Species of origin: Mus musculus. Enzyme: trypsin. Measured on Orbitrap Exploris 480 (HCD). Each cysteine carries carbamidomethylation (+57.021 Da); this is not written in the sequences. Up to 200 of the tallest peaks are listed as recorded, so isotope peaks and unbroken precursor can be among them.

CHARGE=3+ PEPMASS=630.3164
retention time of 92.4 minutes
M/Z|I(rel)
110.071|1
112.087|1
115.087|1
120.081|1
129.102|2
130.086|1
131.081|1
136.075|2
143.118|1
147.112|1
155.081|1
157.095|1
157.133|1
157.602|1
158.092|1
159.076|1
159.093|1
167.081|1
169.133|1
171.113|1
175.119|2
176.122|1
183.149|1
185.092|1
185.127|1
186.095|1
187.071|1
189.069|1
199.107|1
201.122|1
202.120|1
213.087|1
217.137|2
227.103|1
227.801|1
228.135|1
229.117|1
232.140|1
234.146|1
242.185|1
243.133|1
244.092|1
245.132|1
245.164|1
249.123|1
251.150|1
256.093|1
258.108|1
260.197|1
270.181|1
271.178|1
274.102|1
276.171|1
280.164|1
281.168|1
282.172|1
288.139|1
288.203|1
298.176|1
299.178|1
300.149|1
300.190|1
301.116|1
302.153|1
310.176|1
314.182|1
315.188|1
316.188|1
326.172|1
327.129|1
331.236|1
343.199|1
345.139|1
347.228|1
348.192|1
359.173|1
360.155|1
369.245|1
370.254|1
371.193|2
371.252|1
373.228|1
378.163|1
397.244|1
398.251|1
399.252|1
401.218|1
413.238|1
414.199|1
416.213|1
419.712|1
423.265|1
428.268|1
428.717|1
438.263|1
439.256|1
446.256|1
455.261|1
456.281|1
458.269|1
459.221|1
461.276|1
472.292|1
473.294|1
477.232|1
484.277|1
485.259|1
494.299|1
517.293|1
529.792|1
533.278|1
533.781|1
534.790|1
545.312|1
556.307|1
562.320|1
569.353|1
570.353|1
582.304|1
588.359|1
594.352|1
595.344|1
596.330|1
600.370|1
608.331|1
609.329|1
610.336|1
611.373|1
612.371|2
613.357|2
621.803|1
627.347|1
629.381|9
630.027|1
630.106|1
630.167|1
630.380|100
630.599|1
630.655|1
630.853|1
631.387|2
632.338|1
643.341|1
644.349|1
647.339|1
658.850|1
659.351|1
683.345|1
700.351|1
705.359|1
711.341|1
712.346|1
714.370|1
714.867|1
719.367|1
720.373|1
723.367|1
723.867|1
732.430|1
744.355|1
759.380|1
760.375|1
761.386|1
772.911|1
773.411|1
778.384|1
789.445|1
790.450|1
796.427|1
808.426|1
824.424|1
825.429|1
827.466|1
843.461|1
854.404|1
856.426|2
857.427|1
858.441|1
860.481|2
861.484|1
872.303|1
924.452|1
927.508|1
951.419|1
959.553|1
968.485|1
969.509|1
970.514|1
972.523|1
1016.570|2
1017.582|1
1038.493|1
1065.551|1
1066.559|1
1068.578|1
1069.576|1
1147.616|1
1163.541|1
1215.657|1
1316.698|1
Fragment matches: 110.071 [imm(H)], 112.087 [imm(R-NH3)], 120.081 [imm(F)], 131.081 [a2], 158.092 [y1-NH3], 159.076 [b2], 175.119 [y1], 176.122 [y1 iso1], 244.092 [int. GDA], 256.093 [b3-H2O], 274.102 [b3], 327.129 [b4-H2O], 345.139 [b4], 348.192 [int. TFV], 360.155 [int. ETF-H2O], 371.193 [int. SPSV], 378.163 [int. ETF], 419.712 [y8-H2O^2], 428.717 [y8^2], 458.269 [y4], 461.276 [int. TFVL], 477.232 [int. VETF], 485.259 [y9^2], 608.331 [y11^2], 632.338 [y6], 658.850 [y12^2], 659.351 [y12^2 iso1], 714.370 [y13-H2O^2], 714.867 [y13-H2O^2 iso1], 719.367 [y7], 720.373 [y7 iso1], 723.367 [y13^2], 723.867 [y13^2 iso1], 772.911 [y14^2], 773.411 [y14^2 iso1], 808.426 [y15^2], 856.426 [y8], 857.427 [y8 iso1], 969.509 [y9], 970.514 [y9 iso1], 1068.578 [y10], 1069.576 [y10 iso1], 1215.657 [y11], 1316.698 [y12]
Call: TGDAVETFVLHSSSPSVR [99%]
Mods: none
Chemical formula: C81H129N23O29
Calculated mass: 1887.9327 Da
Precursor mass error: -2.8 ppm
Share of listed intensity explained: 11%
Cleavages seen: 13 of 17
Protein's organism: Mus musculus
Residues the ladder does not order: T1-G2, P15-V17
Another precursor seems to contribute: FKLEENYNMNDALYK (3+), giving 147.112 [y1], 276.171 [b2], 310.176 [y2], 494.299 [y4], 647.339 [b5], 761.386 [b6], 854.404 [y7], 1038.493 [b8]